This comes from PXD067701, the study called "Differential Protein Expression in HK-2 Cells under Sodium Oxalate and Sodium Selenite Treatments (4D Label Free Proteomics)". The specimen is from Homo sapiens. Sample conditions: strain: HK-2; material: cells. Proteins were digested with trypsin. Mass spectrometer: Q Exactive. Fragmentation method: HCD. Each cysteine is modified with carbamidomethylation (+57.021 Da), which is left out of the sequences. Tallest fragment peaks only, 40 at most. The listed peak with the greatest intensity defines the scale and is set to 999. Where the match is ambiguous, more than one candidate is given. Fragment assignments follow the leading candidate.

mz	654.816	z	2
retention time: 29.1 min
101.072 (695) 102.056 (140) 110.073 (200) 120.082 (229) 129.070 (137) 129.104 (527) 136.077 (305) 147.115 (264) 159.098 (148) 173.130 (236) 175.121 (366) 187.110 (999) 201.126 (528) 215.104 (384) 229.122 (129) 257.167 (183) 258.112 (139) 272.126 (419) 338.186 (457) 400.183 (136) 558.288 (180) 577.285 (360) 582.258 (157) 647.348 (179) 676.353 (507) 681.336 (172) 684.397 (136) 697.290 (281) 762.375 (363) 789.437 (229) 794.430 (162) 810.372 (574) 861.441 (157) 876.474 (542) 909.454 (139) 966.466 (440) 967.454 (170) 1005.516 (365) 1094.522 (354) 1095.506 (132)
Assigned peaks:
175.121: y1
338.186: y2
582.258: y4
697.290: y5
810.372: y6
909.454: y7
966.466: y8
1094.522: y10
215.104: b2
272.126: b3
400.183: b5
187.110: a2
102.056: Imm-E
136.077: Imm-Y
Top candidate: DVGAGVIDEDYR, confident
Elemental formula: C55H85N15O22
Calculated mass: 1307.5994 Da
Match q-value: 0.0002
Neutral mass: 1307.617 Da
Peptide ends: one end was not made by the enzyme
Residues the ladder does not order: D1-V2, E9-D10